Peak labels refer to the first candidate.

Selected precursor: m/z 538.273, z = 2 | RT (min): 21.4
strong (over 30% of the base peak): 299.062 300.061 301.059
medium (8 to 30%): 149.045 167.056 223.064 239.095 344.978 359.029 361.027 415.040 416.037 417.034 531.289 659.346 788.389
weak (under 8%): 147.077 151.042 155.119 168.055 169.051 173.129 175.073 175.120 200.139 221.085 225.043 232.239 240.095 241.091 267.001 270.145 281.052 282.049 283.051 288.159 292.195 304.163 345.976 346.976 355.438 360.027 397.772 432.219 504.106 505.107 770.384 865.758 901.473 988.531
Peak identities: 175.120: y1; 304.163: y2; 432.219: y3; 531.289: y4; 659.346: y5; 788.389: y6; 901.473: y7; 175.073: b2; 288.159: b3; 770.384: y6-H2O; 270.145: b3-H2O; 147.077: a2
Call: SSLEQVQER
Confidence: very high
Next best: n/a
Chemical formula: C43H74N14O18 | Calculated monoisotopic mass: 1074.5306 Da | Bond coverage: 7 of 8 | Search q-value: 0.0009 | Order not shown by the fragments: none

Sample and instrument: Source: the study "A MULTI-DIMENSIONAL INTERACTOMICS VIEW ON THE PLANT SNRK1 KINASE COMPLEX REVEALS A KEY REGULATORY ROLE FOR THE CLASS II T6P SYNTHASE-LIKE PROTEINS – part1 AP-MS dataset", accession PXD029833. Species sampled: Arabidopsis thaliana. The digestion used trypsin.